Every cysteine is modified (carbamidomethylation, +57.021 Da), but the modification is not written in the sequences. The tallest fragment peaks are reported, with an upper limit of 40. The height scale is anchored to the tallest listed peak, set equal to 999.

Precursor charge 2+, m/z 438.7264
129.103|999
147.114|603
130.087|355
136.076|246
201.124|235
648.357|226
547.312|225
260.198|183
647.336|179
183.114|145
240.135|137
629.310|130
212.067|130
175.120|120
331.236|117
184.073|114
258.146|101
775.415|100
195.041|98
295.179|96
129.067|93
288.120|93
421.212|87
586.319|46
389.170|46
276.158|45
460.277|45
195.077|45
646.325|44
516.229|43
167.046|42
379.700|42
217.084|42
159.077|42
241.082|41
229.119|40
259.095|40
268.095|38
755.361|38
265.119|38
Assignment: NNTSEAIK [confident]
PTMs: none
Elemental formula: C35H61N11O15
Error: +3.9 ppm
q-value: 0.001
Order not shown by the fragments: none
Assignments: 129.103: y1-H2O, 130.087: y1-NH3, 147.114: y1, 212.067: b2-NH3, 260.198: y2, 288.120: SEA internal, 331.236: y3, 389.170: TSEA internal, 460.277: y4, 547.312: y5, 648.357: y6

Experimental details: Sample source (organism): Arabidopsis thaliana. Peptides were generated by digestion with trypsin. Instrument: Q Exactive.